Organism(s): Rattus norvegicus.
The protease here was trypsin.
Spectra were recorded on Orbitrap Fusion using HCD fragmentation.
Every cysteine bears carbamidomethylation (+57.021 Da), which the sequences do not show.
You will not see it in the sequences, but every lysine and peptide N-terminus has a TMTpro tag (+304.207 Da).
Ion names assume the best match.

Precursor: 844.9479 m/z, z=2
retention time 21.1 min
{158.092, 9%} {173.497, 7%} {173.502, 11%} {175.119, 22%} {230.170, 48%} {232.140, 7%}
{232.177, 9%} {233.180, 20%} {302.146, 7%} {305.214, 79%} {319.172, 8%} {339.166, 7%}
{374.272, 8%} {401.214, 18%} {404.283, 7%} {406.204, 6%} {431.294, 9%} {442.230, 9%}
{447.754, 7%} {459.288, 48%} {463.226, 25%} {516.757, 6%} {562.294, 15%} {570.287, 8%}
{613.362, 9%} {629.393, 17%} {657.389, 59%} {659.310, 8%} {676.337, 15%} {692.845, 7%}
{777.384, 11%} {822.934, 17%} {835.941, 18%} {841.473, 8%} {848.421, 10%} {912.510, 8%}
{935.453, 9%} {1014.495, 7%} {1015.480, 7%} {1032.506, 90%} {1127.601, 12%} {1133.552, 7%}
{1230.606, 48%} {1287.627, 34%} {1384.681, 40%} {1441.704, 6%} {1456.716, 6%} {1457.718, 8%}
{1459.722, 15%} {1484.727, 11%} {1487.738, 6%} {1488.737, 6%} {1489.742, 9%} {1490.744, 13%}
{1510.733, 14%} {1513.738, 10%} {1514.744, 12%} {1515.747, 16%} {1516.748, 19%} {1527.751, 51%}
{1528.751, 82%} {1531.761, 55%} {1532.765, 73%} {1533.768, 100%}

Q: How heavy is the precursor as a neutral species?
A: In daltons, 1687.881, from (m/z − 1.00728) × 2.

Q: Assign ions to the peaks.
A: 175.119 [y1 +R], 232.140 [y2 +G], 319.172 [y3 +S], 406.204 [y4 +S], 463.226 [y5 +G], 562.294 [y6 +V], 676.337 [y7 +N], 777.384 [y8 +T], 848.421 [y9 +A], 935.453 [y10 +S], 1032.506 [y11 +P], 516.757 [y11^2], 1133.552 [y12 +T], 1230.606 [y13 +P], 1287.627 [y14 +G], 459.288 [b2 +PG], 657.389 [b4 +PT], 841.473 [b6 +PS], 912.510 [b7 +A], 1127.601 [b9 +TN], 158.092 [y1-NH3], 302.146 [y3-NH3], 659.310 [y7-NH3], 1014.495 [y11-H2O], 1015.480 [y11-NH3], 374.272 [a1], 431.294 [a2], 629.393 [a4], 835.941 [p-H2O^2], 570.287 [PSATNV internal], 305.214 [cleaved tag]

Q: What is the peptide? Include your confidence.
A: PGPTPSATNVGSSGR
Posterior probability: 99%

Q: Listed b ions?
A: b2, b4, b6, b7 and b9.

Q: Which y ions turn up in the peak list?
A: y1, y2, y3, y4, y5, y6, y7, y8, y9, y10, y11, y12, y13 and y14.

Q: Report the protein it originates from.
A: Protein transport protein Sec61 subunit beta (Sec61b, F7F271), residues 2 to 16.